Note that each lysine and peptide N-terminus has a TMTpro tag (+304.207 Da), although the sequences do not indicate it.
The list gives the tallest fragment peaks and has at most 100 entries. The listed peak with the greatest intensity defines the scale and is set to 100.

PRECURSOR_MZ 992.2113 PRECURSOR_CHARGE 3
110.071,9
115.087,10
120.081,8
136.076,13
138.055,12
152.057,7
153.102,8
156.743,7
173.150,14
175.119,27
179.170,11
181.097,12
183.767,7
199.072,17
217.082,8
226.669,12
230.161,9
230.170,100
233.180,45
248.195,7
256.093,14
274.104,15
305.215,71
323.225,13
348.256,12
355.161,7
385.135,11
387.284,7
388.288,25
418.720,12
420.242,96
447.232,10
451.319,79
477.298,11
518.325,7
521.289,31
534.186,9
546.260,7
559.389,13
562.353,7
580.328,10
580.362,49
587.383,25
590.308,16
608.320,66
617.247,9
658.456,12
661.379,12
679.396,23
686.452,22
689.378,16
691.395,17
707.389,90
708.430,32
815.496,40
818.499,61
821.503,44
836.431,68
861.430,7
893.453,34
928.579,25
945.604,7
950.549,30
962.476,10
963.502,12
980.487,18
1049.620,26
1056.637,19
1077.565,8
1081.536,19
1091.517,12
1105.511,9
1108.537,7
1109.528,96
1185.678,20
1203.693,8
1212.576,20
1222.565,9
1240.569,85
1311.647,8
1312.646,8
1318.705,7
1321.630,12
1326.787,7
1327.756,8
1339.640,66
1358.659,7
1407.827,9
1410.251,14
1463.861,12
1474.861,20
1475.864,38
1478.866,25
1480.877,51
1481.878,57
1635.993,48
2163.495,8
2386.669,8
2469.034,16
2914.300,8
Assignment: DTSVEGSEMVPGKVELQEK (prob. 99%)
PTMs: only the fixed ones
Mass error: -1.0 ppm
Organism: Homo sapiens
Residues the ladder does not order: P11-K13, L16-Q17
Identified fragments: {"y1+": 451.32, "y2+": 580.36, "y4+": 821.50, "y5+": 950.55, "y6+": 1049.62, "y9+": 1635.99, "y9++": 818.50, "b1+": 420.24, "b2+": 521.29, "b3+": 608.32, "b4+": 707.39, "b5+": 836.43, "b6+": 893.45, "b7+": 980.49, "b8+": 1109.53, "b9+": 1240.57, "b10+": 1339.64, "b13++": 963.50, "b15++": 1077.57, "y2-H2O+": 562.35, "y3-NH3+": 691.40, "b3-H2O+": 590.31, "b4-H2O+": 689.38, "b7-H2O+": 962.48, "b8-H2O+": 1091.52, "b9-H2O+": 1222.57, "b10-H2O+": 1321.63, "a3+": 580.33, "a4+": 679.40, "a8+": 1081.54, "a9+": 1212.58, "a10+": 1311.65, "int(SE-H2O)": 199.07, "int(SE)": 217.08, "int(EGS-H2O)": 256.09, "int(EGS)": 274.10, "int(PGK)": 587.38, "int(VPGK)": 686.45, "int(PGKVE)": 815.50, "int(PGKVEL)": 928.58, "whole tag": 305.22, "a10+ isotope": 1312.65}

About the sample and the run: The sample was obtained from Homo sapiens. Recorded for this sample: strain: LNCaP; material: nuclear lysate. Protease: trypsin. Precursors were fragmented using HCD; instrument: Orbitrap Exploris 480.